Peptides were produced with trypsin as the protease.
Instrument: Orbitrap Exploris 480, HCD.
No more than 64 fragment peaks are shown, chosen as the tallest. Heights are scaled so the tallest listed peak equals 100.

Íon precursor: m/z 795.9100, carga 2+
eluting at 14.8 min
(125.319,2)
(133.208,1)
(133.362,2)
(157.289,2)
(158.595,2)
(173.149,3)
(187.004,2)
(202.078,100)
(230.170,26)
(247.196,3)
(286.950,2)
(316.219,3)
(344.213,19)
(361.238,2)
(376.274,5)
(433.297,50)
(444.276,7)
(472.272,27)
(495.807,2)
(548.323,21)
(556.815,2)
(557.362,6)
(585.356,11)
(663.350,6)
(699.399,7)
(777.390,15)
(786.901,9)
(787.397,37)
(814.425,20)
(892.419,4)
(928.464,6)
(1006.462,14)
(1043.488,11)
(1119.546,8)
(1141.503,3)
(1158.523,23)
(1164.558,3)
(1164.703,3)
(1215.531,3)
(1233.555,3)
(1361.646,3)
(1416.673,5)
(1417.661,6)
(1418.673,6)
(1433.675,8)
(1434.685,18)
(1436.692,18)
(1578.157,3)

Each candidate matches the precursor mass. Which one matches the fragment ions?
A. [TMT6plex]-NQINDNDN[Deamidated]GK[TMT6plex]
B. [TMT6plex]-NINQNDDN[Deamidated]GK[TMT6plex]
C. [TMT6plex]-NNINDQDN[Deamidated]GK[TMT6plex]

[TMT6plex]-NQINDNDN[Deamidated]GK[TMT6plex], choice A.

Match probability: 0.99
Assignments: 230.170 = whole tag, 316.219 = a1, 344.213 = b1, 376.274 = y1, 433.297 = y2, 444.276 = a2, 472.272 = b2, 548.323 = y3, 557.362 = a3, 585.356 = b3, 663.350 = y4, 699.399 = b4, 777.390 = y5, 786.901 = precursor-H2O++, 787.397 = precursor-NH3++, 814.425 = b5, 892.419 = y6, 928.464 = b6, 1006.462 = y7, 1043.488 = b7, 1119.546 = y8, 1141.503 = b8-NH3, 1158.523 = b8, 1215.531 = b9